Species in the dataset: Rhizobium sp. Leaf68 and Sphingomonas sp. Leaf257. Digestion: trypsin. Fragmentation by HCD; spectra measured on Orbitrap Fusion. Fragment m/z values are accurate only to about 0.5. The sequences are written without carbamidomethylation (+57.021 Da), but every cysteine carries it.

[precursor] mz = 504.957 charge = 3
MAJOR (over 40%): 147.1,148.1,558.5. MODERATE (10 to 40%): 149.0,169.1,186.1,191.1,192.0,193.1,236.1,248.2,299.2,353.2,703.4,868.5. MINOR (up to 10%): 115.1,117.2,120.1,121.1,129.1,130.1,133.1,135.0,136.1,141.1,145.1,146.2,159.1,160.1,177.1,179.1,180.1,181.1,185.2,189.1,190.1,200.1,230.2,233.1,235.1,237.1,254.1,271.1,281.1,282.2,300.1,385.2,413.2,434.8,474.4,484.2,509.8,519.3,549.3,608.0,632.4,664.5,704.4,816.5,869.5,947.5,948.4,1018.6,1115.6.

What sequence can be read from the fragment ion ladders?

Taking the precursor at m/z 504.957 with its charge of 3+, we get a neutral mass of 1511.849 Da.

y series, C-terminal residue first, counted from water plus a proton (19.018):
y1 147.1: +128.1 = K/Q
y2 248.2: +101.1 = T
y4 519.3: +271.1 = a gap that fits D + R (order open)
y5 632.4: +113.1 = L/I
y6 703.4: +71.0 = A
y7 816.5: +113.1 = L/I
y8 947.5: +131.0 = M
y9 1018.6: +71.1 = A
y10 1115.6: +97.0 = P
Gap between the last y ion and the whole peptide (MH+): 397.3 = an unresolved gap

The b series goes from the N-terminus, and its starting value is a proton (1.007):
b2 186.1: +185.1 = a gap that fits A + N, or G + K/Q (order open)
b3 299.2: +113.1 = L/I

From b 299.2, y 1115.6 and the neutral mass: 99.1 = V

These singly charged ions give only part of the sequence: [gap 185.1]LVPAMLAL[gap 271.1]T(K/Q). I and L are not distinguished.

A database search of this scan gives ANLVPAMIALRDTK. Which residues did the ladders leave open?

AN accounts for the 185.1 gap (calc. 185.080).
RD accounts for the 271.1 gap (calc. 271.128).
Peptide mass: 1511.849 Da (calculated).

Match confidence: confident
Assigned peaks: 129.1 (y1-H2O) | 147.1 (y1) | 169.1 (b2-NH3) | 186.1 (b2) | 230.2 (y2-H2O) | 248.2 (y2) | 282.2 (b3-NH3) | 299.2 (b3) | 474.4 (y8++) | 509.8 (y9++) | 519.3 (y4) | 558.5 (y10++) | 608.0 (y11++) | 632.4 (y5) | 703.4 (y6) | 704.4 (y6 isotope) | 816.5 (y7) | 947.5 (y8) | 948.4 (y8 isotope) | 1018.6 (y9) | 1115.6 (y10)